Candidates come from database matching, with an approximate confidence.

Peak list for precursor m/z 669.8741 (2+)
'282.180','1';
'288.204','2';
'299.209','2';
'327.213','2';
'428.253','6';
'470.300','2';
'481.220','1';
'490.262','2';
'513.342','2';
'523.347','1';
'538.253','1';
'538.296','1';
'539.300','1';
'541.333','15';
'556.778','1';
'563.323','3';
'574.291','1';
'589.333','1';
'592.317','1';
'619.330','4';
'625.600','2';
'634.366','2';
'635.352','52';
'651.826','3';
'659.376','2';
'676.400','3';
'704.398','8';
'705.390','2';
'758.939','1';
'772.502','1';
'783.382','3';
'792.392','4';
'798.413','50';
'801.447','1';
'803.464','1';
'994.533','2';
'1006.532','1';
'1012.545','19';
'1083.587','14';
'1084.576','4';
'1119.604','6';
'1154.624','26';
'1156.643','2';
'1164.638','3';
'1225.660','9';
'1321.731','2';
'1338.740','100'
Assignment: IAAAK[+86.0368]YPSYIR 0.90
Mods: hydroxyisobutyrylation on K5
Precursor mass error: -0.5 ppm
Intensity explained: 84%
Cleavages seen: 9 of 10
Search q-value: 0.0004
Identified fragments:
  288.204 y2
  428.253 internal AAAK[+86.0368]
  513.342 a5
  538.296 y4
  541.333 b5
  635.352 y5
  676.400 a6
  704.398 b6
  798.413 y6
  801.447 b7
  994.533 y7-H2O
  1012.545 y7
  1083.587 y8
  1154.624 y9
  1164.638 b10
  1225.660 y10
  1338.740 prec

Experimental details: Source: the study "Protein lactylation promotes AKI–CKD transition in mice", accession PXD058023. Organism of origin: Mus musculus. The sample was digested using trypsin. The experiment used timsTOF Pro as its mass spectrometer. Peaks come from MaxQuant's processed lists, in which most multiply charged fragments are given as 1+.